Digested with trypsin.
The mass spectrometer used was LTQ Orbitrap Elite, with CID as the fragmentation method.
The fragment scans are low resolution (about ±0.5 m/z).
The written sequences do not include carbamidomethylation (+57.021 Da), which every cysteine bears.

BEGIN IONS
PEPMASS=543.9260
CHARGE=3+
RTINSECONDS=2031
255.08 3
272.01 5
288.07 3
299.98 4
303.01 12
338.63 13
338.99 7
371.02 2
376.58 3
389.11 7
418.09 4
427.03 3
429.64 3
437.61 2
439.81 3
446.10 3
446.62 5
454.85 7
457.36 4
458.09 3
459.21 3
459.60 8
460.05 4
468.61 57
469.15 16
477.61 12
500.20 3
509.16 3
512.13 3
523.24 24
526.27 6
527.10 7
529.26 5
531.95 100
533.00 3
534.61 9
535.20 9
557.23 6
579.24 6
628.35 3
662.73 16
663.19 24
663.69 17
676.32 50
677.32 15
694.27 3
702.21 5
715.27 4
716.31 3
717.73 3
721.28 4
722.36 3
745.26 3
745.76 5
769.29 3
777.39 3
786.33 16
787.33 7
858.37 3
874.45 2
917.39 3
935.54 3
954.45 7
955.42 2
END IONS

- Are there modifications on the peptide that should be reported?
  Negative.

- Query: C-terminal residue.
  Arginine, written R.

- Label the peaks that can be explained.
  288.07 -> y2, 579.24 -> y4, 676.32 -> y5, 338.63 -> y5++, 777.39 -> y6, 439.81 -> y7++, 935.54 -> y8, 468.61 -> y8++, 535.20 -> b5, 954.45 -> b9, 477.61 -> b9++, 662.73 -> b12-H2O++, 469.15 -> b9-NH3++ or b9-H2O++, 955.42 -> b9 13C

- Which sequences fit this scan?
  #1 AHVQVCGTTPCMLR (very strong, 99%)

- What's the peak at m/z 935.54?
  At m/z 935.54: y8, corresponding to the last 8 residues (GTTPCMLR), charge 1+.

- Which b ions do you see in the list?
  b5 and b9.